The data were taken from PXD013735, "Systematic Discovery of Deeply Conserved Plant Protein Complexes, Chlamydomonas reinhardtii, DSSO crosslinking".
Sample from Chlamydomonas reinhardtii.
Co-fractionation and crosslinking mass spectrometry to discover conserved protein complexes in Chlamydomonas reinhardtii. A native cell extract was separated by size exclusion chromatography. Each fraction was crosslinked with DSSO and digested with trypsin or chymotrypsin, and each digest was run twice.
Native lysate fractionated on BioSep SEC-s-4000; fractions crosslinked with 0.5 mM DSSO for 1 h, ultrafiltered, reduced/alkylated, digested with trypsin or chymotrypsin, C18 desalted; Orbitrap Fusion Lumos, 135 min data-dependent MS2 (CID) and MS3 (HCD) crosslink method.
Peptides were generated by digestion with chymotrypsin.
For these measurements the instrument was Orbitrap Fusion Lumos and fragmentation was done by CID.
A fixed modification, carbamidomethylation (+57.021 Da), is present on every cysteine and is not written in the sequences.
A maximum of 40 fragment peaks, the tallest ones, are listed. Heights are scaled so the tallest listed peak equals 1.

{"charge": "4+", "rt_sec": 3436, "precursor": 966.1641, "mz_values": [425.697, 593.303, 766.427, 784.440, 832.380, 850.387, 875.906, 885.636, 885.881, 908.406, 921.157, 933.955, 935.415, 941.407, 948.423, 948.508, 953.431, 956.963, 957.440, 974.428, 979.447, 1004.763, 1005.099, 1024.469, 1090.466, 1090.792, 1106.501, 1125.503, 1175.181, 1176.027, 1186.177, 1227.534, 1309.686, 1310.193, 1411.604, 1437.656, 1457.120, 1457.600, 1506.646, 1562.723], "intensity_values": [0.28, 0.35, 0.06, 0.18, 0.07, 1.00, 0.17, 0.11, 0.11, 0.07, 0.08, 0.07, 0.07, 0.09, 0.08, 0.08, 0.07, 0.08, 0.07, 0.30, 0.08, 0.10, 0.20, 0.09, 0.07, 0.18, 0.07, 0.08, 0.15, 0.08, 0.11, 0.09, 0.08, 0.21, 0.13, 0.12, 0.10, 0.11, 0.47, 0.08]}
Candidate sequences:
1. AYAPGTVGGCTACPDGLTSREGATSAEDCVPCPRGTY | low
Neutral mass: 3860.627 Da
Annotation: 850.387 y7, 1506.646 b30++, 593.303 y5, 425.697 y7++, 1186.177 y34+++, 1457.120 b29++, 1227.534 b36+++, 1176.027 b24++, 1125.503 b23++, 1106.501 b12, 832.380 y7-H2O